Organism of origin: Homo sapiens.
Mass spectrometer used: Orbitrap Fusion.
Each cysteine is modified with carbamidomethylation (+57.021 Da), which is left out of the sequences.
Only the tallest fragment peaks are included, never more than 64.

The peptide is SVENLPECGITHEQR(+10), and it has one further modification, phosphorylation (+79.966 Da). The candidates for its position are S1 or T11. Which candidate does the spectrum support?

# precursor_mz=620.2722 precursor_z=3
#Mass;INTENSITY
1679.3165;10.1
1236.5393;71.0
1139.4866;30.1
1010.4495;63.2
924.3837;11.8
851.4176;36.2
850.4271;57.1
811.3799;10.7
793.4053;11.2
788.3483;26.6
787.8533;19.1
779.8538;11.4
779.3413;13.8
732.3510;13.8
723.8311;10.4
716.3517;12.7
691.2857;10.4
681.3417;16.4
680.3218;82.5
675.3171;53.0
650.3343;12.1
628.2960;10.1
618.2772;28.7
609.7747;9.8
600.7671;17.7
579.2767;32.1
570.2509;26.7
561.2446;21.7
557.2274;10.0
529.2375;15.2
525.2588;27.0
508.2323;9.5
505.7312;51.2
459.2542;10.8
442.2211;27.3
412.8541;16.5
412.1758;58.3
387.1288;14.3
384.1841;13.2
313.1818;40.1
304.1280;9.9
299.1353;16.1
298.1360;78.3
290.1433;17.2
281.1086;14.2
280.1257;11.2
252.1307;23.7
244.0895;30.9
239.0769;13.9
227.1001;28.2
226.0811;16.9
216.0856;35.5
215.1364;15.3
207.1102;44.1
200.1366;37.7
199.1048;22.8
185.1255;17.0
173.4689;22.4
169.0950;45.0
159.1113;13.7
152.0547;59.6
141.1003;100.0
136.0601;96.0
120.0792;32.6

Localization to S1 is in line with y_5 at 680.3218, y_8 at 1010.4495 and y_10 at 1236.5393; localization to T11 is not. S1 bears the modification, and the peptide is S(ph)VENLPECGITHEQR(+10).

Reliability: 0.99
What each peak is:
b_2-H3PO4: 169.0950
y_1: 185.1255
internal-PE-CO: 199.1048
internal-IT: 215.1364
internal-EN-H2O: 226.0811
internal-PE: 227.1001
a_2: 239.0769
internal-EN: 244.0895
y_4++: 290.1433
b_3-H3PO4: 298.1360
b_3-H3PO4 isotope: 299.1353
y_2: 313.1818
internal-PEC: 387.1288
b_4-H3PO4: 412.1758
y_3: 442.2211
y_8++: 505.7312
b_5-H3PO4: 525.2588
internal-PECGI: 557.2274
y_9-H2O++: 561.2446
y_9++: 570.2509
y_4: 579.2767
y_10-H2O++: 609.7747
y_11++: 675.3171
y_5: 680.3218
y_12-NH3++: 723.8311
y_13-H2O++: 787.8533
y_13-NH3++: 788.3483
y_6: 793.4053
y_7: 850.4271
y_7 isotope: 851.4176
y_8: 1010.4495
y_9: 1139.4866
y_10: 1236.5393